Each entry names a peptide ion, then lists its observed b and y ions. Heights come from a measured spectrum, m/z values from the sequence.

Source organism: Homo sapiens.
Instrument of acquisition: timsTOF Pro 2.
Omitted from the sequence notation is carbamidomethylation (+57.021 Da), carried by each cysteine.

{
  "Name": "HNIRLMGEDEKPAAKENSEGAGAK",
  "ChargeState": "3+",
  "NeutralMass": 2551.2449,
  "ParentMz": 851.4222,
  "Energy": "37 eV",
  "peaks": {"1229.612": [18, "y13"],"1203.577": [35, "b23 2+"],"1139.548": [67, "b21 2+"],"1066.510": [51, "b9"],"1061.522": [32, "y11"],"967.481": [49, "b17 2+"],"862.390": [51, "y9"],"781.891": [50, "b14 2+"],"743.878": [53, "y15 2+"],"710.854": [55, "b12 2+"],"615.310": [100, "y13 2+"],"598.280": [57, "b10 2+"],"521.294": [43, "b4"],"403.230": [41, "y5"]}
}

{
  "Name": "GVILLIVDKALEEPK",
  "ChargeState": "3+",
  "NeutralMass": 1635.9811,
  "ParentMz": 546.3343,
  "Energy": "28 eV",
  "peaks": {"1028.562": [54, "y9"],"929.494": [28, "y8"],"814.467": [53, "y7"],"740.953": [61, "y13 2+"],"686.372": [54, "y6"],"627.869": [100, "y11 2+"],"571.327": [71, "y10 2+"]}
}

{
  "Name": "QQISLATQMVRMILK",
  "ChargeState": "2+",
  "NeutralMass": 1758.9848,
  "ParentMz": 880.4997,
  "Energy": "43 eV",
  "peaks": {"1613.887": [20, "b14"],"1503.875": [28, "y13"],"1500.802": [36, "b13"],"1390.791": [41, "y12"],"1387.719": [27, "b12"],"1303.759": [18, "y11"],"1256.678": [18, "b11"],"1190.675": [60, "y10"],"1119.638": [35, "y9"],"1100.577": [41, "b10"],"1018.590": [49, "y8"],"1001.508": [25, "b9"],"890.531": [100, "y7"],"870.468": [21, "b8"],"759.491": [29, "y6"],"742.409": [63, "b7"],"660.423": [27, "y5"],"641.362": [65, "b6"],"504.321": [25, "y4"],"457.241": [40, "b4"],"373.281": [28, "y3"],"370.208": [88, "b3"],"260.197": [28, "y2"],"257.124": [49, "b2"]}
}

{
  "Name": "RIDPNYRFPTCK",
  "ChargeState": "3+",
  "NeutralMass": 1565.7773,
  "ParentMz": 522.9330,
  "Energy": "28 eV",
  "peaks": {"971.477": [29, "y7"],"759.378": [26, "b6"],"710.843": [39, "b11 2+"],"652.312": [50, "y5"],"649.303": [59, "y10 2+"],"630.828": [65, "b10 2+"],"596.315": [48, "b5"],"591.790": [100, "y9 2+"],"531.778": [47, "b8 2+"],"505.244": [23, "y4"],"486.242": [68, "y7 2+"],"458.243": [60, "b7 2+"],"385.219": [54, "b3"],"307.143": [25, "y2"]}
}

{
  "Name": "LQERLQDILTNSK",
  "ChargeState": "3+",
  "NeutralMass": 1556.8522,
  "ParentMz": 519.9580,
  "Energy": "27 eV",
  "peaks": {"996.547": [37, "b8"],"918.489": [15, "y8"],"883.463": [26, "b7"],"790.430": [43, "y7"],"722.891": [96, "y12 2+"],"675.404": [30, "y6"],"658.862": [100, "y11 2+"],"640.378": [20, "b5"],"594.341": [4, "y10 2+"],"562.320": [40, "y5"],"527.294": [46, "b4"],"516.290": [56, "y9 2+"],"498.777": [50, "b8 2+"],"449.235": [56, "y4"],"442.235": [63, "b7 2+"],"348.188": [33, "y3"],"281.663": [5, "y5 2+"]}
}